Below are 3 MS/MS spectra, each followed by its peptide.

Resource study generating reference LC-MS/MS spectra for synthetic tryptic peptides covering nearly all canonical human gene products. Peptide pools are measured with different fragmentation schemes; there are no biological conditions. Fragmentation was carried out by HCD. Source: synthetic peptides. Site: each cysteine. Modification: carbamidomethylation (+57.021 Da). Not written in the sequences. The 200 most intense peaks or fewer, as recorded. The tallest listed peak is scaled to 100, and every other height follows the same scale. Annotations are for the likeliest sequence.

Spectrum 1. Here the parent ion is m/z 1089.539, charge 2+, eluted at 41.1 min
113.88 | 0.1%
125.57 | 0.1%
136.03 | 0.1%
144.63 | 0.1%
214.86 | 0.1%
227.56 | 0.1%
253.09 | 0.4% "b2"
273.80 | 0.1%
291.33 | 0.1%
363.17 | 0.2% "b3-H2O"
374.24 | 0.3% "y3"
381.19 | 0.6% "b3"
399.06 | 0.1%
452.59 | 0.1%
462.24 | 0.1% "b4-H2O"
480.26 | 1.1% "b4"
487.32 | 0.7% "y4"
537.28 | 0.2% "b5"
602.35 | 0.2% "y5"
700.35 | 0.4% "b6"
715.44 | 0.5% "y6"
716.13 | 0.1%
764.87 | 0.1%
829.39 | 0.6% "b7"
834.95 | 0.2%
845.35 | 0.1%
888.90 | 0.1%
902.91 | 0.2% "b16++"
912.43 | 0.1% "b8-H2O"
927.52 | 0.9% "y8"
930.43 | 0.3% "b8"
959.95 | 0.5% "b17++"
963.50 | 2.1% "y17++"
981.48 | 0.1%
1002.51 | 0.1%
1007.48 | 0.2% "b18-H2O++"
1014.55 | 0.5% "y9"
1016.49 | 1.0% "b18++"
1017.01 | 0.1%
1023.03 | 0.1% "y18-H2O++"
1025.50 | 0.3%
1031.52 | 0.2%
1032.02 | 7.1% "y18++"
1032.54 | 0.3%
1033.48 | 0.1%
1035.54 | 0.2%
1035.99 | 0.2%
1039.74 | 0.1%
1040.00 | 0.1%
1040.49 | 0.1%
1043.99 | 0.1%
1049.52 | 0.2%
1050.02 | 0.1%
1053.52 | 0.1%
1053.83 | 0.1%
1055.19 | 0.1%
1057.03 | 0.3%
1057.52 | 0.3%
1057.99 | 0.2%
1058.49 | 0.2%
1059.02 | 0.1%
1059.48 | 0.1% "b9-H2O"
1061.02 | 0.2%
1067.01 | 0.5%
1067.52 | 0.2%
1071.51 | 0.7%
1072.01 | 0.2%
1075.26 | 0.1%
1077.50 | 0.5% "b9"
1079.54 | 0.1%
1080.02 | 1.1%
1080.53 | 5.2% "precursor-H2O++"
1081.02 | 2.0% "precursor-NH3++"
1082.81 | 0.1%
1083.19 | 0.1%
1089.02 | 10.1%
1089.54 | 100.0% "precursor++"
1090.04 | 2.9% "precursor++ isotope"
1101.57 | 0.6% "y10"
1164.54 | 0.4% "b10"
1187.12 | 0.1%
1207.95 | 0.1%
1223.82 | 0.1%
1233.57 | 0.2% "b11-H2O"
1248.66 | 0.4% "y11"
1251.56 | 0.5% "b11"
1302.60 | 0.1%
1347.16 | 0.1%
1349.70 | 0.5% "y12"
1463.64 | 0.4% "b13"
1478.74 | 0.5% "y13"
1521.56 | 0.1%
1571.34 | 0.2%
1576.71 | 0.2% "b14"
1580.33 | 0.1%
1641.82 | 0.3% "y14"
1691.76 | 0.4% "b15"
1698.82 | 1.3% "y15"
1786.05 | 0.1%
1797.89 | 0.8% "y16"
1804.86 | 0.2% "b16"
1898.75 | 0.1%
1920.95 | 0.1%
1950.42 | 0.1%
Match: DHKVGYETFSSPDLDLNLK (confidence 0.99)

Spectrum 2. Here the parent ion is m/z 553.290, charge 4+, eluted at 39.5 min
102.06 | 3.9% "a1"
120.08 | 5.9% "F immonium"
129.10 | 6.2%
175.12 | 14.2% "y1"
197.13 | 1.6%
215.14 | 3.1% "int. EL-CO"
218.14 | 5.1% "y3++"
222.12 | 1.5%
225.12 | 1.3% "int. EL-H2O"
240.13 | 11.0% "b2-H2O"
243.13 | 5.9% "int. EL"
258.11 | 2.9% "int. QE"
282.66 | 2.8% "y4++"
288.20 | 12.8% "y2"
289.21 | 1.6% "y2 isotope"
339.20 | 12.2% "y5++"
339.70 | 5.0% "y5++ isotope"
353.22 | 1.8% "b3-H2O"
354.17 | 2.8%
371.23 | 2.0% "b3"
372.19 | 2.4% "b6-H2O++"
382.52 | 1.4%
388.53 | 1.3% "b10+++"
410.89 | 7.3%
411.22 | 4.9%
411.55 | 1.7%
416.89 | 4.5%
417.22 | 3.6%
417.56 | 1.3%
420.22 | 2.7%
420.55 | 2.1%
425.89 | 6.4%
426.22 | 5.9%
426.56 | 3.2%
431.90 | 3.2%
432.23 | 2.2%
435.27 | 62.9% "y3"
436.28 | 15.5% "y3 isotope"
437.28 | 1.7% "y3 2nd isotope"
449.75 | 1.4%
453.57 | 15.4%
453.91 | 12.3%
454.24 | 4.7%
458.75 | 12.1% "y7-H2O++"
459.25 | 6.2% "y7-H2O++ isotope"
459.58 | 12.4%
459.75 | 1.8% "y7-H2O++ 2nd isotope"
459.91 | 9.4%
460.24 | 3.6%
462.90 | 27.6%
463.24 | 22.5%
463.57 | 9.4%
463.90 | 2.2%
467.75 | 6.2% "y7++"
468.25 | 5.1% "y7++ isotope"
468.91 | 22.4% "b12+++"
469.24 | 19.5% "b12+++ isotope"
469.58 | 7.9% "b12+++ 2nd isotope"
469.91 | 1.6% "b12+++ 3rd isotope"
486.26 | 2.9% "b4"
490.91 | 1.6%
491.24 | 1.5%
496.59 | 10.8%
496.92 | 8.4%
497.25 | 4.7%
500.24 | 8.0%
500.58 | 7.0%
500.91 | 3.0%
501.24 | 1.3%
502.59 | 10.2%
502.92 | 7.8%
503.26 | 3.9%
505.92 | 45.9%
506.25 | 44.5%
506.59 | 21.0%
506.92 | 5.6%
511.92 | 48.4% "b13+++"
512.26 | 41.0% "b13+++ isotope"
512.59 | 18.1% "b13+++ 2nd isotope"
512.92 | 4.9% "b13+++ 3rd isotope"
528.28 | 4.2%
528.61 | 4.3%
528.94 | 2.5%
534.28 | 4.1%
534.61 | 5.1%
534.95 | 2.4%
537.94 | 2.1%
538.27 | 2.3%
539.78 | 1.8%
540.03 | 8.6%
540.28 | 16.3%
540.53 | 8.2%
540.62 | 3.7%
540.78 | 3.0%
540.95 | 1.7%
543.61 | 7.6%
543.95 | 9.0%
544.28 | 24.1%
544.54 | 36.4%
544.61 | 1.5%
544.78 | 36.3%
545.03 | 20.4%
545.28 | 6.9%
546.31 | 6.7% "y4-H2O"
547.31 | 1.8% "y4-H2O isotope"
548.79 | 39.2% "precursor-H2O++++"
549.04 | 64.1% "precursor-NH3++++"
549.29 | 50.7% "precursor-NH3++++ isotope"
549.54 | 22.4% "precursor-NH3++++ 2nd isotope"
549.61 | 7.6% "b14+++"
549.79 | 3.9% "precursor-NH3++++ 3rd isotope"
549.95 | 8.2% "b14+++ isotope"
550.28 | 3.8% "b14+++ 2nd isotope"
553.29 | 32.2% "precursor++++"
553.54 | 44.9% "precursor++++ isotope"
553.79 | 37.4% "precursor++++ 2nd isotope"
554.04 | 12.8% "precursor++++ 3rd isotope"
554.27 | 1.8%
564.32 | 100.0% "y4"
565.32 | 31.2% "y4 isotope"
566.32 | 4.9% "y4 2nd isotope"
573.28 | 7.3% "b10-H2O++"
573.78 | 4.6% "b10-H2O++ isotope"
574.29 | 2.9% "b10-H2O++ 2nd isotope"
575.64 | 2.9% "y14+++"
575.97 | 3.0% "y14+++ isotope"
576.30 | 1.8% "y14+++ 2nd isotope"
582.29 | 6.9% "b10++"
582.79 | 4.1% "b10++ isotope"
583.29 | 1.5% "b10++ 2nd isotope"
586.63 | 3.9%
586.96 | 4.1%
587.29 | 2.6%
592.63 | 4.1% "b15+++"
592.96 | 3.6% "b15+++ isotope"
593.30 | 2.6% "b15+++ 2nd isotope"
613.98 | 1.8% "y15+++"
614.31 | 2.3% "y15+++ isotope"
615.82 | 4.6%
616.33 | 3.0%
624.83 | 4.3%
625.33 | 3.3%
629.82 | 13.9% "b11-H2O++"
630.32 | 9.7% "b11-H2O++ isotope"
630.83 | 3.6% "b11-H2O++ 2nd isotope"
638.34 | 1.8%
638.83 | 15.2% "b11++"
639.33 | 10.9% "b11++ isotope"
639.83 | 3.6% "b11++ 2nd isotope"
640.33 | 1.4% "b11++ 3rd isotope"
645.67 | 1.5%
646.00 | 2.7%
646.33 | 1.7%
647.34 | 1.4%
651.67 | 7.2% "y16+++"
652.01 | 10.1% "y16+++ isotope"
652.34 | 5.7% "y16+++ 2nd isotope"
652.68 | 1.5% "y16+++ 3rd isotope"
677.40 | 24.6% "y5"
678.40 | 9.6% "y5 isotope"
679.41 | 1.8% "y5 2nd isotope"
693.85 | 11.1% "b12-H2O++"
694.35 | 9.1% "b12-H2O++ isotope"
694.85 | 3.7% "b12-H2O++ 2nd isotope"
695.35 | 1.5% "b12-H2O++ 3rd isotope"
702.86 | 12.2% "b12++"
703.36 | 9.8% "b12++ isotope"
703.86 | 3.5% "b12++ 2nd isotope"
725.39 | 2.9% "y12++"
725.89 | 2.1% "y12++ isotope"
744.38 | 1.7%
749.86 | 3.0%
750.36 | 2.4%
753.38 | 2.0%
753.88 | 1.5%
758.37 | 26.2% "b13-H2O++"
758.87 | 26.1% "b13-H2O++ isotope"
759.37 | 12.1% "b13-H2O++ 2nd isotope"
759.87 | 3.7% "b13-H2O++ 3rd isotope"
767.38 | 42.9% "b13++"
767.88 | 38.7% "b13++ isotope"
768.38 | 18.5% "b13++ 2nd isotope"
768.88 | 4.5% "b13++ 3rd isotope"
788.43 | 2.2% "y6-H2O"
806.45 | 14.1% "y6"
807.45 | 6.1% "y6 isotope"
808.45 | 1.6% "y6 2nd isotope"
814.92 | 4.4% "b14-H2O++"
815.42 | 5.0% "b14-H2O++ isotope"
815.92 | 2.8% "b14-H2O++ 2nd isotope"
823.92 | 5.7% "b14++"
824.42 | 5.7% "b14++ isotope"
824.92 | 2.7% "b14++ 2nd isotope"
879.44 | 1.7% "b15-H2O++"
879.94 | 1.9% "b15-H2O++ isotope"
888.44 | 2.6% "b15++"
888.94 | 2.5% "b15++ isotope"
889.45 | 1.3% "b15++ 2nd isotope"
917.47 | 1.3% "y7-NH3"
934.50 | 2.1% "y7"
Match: EKIDFQHAHGLQELEFIR (confidence 0.99)

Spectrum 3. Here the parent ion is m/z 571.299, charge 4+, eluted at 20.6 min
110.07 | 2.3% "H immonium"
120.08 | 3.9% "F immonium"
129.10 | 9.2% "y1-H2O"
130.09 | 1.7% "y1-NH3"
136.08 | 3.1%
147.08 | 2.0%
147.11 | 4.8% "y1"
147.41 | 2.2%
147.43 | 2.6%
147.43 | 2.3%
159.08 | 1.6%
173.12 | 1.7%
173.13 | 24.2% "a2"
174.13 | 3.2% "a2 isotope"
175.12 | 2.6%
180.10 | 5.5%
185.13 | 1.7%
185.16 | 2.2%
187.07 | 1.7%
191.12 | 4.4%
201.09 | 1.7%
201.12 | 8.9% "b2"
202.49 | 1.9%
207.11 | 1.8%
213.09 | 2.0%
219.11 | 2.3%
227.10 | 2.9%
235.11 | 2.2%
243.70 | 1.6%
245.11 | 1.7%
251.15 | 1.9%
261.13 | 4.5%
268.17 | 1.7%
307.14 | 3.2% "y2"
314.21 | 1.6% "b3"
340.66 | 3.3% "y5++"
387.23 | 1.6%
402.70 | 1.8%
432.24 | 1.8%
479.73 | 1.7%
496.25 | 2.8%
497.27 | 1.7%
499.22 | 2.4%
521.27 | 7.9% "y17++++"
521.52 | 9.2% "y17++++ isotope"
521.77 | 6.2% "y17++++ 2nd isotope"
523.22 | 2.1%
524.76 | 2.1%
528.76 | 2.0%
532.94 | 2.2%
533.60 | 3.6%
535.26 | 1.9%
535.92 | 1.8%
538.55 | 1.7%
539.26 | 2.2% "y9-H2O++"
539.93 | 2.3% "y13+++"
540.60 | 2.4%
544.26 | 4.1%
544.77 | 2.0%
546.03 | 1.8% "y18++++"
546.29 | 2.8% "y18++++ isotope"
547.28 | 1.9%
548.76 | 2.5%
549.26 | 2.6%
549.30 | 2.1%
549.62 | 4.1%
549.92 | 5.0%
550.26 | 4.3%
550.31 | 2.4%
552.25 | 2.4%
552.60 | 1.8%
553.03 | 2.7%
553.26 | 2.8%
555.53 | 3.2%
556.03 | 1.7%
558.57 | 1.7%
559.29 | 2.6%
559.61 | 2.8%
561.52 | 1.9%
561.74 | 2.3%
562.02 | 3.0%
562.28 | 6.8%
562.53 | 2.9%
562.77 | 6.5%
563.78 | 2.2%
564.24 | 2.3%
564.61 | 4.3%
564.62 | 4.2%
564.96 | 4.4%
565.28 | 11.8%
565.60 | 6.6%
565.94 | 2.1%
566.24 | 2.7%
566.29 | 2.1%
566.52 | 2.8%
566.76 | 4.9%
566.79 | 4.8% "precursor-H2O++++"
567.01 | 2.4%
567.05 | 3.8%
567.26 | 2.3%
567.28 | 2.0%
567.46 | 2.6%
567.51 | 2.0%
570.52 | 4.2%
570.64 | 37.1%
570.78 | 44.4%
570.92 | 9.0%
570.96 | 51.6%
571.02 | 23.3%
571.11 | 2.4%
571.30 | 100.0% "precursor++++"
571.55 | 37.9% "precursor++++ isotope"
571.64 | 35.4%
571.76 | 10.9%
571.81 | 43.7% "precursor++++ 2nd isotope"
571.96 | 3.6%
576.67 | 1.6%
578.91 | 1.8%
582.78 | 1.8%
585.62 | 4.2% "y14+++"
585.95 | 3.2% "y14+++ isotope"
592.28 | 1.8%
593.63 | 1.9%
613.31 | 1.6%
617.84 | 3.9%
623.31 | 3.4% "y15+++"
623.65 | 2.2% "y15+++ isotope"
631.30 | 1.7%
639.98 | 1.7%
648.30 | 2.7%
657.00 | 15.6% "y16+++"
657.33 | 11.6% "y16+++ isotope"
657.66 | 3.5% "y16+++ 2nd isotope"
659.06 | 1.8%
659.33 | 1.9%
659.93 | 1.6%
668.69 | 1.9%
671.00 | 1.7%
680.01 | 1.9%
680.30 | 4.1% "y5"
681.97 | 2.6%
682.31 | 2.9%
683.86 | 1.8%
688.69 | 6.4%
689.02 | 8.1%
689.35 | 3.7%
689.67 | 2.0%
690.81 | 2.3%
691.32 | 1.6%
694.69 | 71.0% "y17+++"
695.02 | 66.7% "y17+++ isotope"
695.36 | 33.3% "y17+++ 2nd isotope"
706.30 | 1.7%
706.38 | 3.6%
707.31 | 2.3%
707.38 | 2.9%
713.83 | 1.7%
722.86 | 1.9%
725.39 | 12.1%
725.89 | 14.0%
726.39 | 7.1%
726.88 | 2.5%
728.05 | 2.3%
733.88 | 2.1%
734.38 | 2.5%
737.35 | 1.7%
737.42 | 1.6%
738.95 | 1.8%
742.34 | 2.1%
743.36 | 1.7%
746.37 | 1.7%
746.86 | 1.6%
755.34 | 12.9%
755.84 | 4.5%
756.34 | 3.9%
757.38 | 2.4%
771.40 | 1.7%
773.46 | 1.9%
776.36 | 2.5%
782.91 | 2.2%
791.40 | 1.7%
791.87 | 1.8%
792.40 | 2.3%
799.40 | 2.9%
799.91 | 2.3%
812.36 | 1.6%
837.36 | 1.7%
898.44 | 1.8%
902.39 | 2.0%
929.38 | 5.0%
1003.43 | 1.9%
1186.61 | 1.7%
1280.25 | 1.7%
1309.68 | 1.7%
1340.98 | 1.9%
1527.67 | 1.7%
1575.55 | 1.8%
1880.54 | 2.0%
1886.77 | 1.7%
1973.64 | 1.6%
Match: TVLTIHQRTHTGEKPFECK (confidence 0.90)